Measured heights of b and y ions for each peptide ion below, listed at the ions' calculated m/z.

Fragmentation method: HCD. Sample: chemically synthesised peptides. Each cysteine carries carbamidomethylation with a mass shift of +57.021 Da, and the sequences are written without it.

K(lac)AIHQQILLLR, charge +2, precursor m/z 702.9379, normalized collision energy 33
175.119;531 y1+,
272.160;354 b2+,
288.203;157 y2+,
385.245;278 b3+,
401.287;186 y3+,
502.798;44 b8++,
510.819;999 y8++,
514.371;138 y4+,
522.303;187 b4+,
567.361;173 y9++,
602.880;122 y10++,
627.455;135 y5+,
650.362;126 b5+,
755.514;517 y6+,
778.421;104 b6+,
883.572;887 y7+,
891.505;115 b7+,
1004.589;114 b8+,
1020.631;869 y8+,
1117.673;74 b9+,
1133.715;307 y9+,
1204.752;56 y10+

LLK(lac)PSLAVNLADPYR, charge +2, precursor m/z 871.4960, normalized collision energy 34
175.119;111 y1+,
227.175;73 b2+,
338.182;11 y2+,
427.292;257 b3+,
435.235;765 y3+,
550.262;30 y4+,
621.299;49 y5+,
658.354;24 y12++,
734.383;32 y6+,
758.412;29 y13++,
848.426;114 y7+,
947.495;97 y8+,
1018.532;153 y9+,
1131.616;51 y10+,
1218.648;106 y11+,
1315.700;999 y12+,
1515.817;35 y13+

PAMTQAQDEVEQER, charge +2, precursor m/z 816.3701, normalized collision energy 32
169.097;999 b2+,
175.119;210 y1+,
300.138;300 b3+,
304.162;80 y2+,
401.185;160 b4+,
432.220;180 y3+,
529.244;140 b5+,
561.263;190 y4+,
600.281;90 b6+,
660.331;180 y5+,
728.340;50 b7+,
789.374;310 y6+,
843.367;40 b8+,
904.401;400 y7+,
1032.459;490 y8+,
1103.496;879 y9+,
1231.555;340 y10+,
1332.603;549 y11+,
1463.643;230 y12+,
1534.680;110 y13+